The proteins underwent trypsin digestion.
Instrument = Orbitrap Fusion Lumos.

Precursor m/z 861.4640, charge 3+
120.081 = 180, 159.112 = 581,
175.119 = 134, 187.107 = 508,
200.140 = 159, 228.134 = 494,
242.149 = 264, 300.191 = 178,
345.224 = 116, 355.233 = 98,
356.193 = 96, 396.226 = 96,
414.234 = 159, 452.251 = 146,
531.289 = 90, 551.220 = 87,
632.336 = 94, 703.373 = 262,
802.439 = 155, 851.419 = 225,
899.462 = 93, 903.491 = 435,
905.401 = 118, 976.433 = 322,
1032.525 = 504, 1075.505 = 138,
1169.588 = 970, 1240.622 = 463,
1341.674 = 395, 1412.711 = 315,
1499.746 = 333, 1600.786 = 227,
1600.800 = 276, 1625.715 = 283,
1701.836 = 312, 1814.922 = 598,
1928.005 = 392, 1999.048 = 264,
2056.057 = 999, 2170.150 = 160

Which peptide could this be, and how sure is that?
{"SVLNLGALLTTSATAHETVATGEGLR": "secure"}

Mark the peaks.
159.112 = a2, 175.119 = y1, 187.107 = b2, 200.140 = internal LN-CO, 228.134 = internal LN, 242.149 = internal LGA, 300.191 = b3, 345.224 = y3, 355.233 = internal LGAL, 356.193 = internal NLGA, 396.226 = b4-H2O, 414.234 = b4, 452.251 = y9^2, 531.289 = y5, 632.336 = y6, 703.373 = y7, 802.439 = y8, 851.419 = y17^2, 903.491 = y9, 1032.525 = y10, 1169.588 = y11, 1240.622 = y12, 1341.674 = y13, 1412.711 = y14, 1499.746 = y15, 1600.786 = y16, 1701.836 = y17, 1814.922 = y18, 1928.005 = y19, 1999.048 = y20, 2056.057 = y21